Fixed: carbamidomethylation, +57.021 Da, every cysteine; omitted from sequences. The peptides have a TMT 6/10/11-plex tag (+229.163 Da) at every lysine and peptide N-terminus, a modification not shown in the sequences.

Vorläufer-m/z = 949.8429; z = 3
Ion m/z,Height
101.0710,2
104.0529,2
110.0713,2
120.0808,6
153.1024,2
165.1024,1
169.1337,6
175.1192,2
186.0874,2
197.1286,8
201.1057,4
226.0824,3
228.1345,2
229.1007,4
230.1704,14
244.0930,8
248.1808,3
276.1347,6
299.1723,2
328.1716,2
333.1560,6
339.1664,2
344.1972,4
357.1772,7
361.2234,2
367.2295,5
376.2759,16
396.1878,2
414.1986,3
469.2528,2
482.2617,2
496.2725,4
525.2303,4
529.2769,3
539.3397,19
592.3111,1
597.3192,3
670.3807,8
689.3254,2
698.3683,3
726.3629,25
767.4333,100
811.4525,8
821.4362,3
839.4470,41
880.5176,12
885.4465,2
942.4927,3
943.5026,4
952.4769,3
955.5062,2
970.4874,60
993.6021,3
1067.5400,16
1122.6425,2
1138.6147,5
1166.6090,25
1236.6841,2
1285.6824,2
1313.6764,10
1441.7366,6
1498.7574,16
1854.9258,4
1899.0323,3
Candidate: HETEIMPVFQGLNELIPMYK
Reliability: 0.99
Alternative assignments: -
Modifications: only the fixed ones
Monoisotopic mass: 2846.5116 Da
Explained intensity: 94%
Bond coverage: 19 of 19
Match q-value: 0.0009
Measured neutral mass: 2846.507 Da
Order not shown by the fragments: none
Peak assignments:
376.28 → y1
539.34 → y2
670.38 → y3
767.43 → y4
880.52 → y5
993.60 → y6
1122.64 → y7
1236.68 → y8
367.23 → b1
496.27 → b2
597.32 → b3
726.36 → b4
839.45 → b5
970.49 → b6
1067.54 → b7
1166.61 → b8
1313.68 → b9
1441.74 → b10
1498.76 → b11
1854.93 → b14
821.44 → b5-H2O
952.48 → b6-H2O
698.37 → a4
811.45 → a5
942.49 → a6
1138.61 → a8
1285.68 → a9
169.13 → internal PV-CO
186.09 → internal QG
197.13 → internal PV
201.11 → internal MP-CO
226.08 → internal NE-H2O
228.13 → internal LN
229.10 → internal MP
244.09 → internal NE
276.13 → internal FQ
299.17 → internal QGL
328.17 → internal MPV
333.16 → internal FQG
339.17 → internal LNE-H2O
344.20 → internal PVF
357.18 → internal LNE
414.20 → internal GLNE
529.28 → internal PVFQG
101.07 → imm(Q)
104.05 → imm(M)
110.07 → imm(H)
120.08 → imm(F)
230.17 → whole tag
943.50 → a6 isotope

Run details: Organism of origin: Homo sapiens. Protease for the digest: trypsin. The mass spectrometer used for acquisition was Q Exactive HF-X. These are deconvoluted peaks, so an ion of higher charge, the precursor included, can appear at its 1+ m/z.